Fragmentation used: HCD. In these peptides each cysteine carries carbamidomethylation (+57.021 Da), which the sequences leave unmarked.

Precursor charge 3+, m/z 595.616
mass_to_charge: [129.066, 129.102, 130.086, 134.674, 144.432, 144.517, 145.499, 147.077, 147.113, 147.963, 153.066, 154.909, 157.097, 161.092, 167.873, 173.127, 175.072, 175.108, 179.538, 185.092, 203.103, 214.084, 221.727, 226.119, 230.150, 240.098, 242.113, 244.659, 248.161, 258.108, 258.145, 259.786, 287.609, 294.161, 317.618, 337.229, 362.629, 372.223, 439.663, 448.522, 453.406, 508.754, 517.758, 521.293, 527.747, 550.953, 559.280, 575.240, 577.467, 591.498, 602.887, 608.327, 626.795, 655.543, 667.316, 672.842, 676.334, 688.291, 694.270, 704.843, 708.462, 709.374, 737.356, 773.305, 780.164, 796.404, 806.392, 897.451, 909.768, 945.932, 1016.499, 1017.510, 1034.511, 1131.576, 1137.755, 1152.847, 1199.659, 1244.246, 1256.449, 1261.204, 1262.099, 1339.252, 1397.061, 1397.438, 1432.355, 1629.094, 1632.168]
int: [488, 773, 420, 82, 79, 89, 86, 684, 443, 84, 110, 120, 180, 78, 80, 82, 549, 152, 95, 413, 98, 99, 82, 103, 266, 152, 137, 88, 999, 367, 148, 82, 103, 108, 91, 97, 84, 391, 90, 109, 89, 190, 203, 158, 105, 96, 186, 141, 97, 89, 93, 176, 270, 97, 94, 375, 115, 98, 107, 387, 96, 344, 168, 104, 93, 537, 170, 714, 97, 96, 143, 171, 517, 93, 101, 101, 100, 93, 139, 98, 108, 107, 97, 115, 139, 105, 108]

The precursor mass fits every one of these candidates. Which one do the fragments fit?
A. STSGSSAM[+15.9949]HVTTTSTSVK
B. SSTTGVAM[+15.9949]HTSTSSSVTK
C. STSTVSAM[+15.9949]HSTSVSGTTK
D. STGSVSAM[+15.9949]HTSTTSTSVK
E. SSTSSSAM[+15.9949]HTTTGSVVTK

B - SSTTGVAM[+15.9949]HTSTSSSVTK.

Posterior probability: 0.99
Matched peaks:
  129.10 y1-H2O
  130.09 y1-NH3
  147.08 a2
  147.11 y1
  157.10 int(GV)
  175.07 b2
  175.11 int(TT-CO)
  185.09 int(TT-H2O)
  203.10 int(TT)
  230.15 y2-H2O
  248.16 y2
  258.11 b3-H2O
  258.15 int(TGV)
  508.75 y10-H2O 2+
  517.76 y10 2+
  521.29 y5
  608.33 y6
  626.80 y12 2+
  672.84 y14-CH4SO 2+
  676.33 y13 2+
  704.84 y14 2+
  709.37 y7
  796.40 y8
  897.45 y9
  1016.50 y10-H2O
  1017.51 y10-H2O 13C
  1034.51 y10